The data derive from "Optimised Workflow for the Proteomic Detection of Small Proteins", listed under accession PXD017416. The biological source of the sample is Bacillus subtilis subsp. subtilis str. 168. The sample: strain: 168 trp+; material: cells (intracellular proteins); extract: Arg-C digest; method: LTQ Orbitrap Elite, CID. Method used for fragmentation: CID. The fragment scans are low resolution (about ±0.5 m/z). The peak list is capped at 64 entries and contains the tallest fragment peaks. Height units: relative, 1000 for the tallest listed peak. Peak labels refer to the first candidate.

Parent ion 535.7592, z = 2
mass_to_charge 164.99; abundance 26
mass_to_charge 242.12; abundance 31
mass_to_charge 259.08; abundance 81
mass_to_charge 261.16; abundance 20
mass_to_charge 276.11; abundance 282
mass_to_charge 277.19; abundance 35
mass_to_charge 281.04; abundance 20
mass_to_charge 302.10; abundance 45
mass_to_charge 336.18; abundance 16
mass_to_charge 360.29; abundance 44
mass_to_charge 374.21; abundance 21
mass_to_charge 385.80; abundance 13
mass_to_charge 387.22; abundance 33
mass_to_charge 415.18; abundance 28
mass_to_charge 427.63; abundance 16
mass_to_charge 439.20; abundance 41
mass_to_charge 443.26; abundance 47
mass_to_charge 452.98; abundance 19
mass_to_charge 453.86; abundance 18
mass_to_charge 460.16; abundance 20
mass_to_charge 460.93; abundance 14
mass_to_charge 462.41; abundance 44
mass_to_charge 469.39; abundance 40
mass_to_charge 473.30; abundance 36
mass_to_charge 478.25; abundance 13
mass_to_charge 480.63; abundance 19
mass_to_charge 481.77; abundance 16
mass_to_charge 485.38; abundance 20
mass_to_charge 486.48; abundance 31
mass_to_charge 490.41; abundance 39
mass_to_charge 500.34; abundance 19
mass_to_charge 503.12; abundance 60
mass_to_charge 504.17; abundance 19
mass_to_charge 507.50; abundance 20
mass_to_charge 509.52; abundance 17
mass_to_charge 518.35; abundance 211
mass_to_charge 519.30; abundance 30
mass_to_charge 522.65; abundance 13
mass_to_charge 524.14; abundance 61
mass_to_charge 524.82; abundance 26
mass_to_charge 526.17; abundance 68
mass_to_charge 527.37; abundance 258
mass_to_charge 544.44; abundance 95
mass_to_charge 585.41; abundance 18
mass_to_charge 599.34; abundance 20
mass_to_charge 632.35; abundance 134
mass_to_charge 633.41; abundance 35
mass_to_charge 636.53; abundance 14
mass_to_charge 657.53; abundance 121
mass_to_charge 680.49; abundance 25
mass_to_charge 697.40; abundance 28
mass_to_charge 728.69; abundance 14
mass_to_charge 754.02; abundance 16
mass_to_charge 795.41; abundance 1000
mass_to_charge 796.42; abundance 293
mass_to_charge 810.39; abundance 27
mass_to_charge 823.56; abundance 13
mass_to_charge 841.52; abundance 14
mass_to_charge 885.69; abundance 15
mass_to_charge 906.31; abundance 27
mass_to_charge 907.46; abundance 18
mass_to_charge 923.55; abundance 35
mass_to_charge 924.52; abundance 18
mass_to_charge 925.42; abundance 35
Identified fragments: y2 = 261.16, y3 = 374.21, y5 = 632.35, y6 = 795.41, y7 = 923.55, y7²⁺ = 462.41, b2 = 276.11, b3 = 439.20, b5 = 697.40, b6 = 810.39, b2-NH3 = 259.08, y5 iso1 = 633.41, y6 iso1 = 796.42
Proposed peptides: {"FQYEELNK": "99%"}
PTMs: none
Matched intensity: 52%
Cleavages seen: 5 of 7
Protein: Benzaldehyde dehydrogenase YfmT (yfmT, O06478)
Protein positions: 2-9
Protein's organism: Bacillus subtilis
Neutral mass: 1069.504 Da
Residues whose order the peaks leave open: N7-K8